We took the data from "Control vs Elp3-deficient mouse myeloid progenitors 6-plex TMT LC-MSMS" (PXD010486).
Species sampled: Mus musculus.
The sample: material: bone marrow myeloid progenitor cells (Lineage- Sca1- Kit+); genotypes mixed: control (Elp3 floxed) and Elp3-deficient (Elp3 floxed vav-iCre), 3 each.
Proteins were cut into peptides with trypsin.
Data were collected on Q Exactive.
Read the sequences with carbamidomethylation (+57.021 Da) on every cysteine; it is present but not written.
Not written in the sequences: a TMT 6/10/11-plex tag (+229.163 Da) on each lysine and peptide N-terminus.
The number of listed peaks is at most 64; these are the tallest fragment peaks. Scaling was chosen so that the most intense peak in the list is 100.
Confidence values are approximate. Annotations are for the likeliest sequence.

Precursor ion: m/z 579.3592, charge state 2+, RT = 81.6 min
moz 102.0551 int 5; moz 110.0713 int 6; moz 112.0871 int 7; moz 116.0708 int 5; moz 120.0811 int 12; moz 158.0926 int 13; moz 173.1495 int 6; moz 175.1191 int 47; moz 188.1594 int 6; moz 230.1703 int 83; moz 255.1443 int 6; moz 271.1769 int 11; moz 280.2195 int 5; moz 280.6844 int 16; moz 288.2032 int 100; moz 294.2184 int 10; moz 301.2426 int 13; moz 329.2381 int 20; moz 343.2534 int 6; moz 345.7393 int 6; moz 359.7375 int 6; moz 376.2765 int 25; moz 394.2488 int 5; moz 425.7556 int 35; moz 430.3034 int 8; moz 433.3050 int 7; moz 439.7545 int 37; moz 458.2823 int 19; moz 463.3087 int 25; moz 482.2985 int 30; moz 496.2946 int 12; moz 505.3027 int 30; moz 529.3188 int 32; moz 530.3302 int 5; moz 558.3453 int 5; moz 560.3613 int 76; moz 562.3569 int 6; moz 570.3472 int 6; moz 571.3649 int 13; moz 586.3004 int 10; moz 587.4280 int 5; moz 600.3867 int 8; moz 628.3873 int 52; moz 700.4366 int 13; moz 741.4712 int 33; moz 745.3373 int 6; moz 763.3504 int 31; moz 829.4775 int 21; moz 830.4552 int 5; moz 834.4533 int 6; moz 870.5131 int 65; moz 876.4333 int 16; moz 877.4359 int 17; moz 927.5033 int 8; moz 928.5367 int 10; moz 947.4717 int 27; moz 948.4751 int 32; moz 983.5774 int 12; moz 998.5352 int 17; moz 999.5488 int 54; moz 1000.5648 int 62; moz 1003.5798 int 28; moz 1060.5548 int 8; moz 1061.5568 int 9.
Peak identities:
175.1191: y1 +R
288.2032: y2 +L
530.3302: y4 +LE
700.4366: y6 +AV
829.4775: y7 +E
329.2381: b1 +V
458.2823: b2 +E
529.3188: b3 +A
628.3873: b4 +V
741.4712: b5 +L
870.5131: b6 +E
158.0926: y1-NH3
271.1769: y2-NH3
301.2426: a1
102.0551: immonium E
112.0871: immonium R-NH3
230.1703: cleaved tag
ID: VEAVLELR - very high
PTMs: only the fixed ones
Monoisotopic mass: 1156.7019 Da
Cleavages seen: 7 of 7
Neutral mass: 1156.704 Da
Order not shown by the fragments: none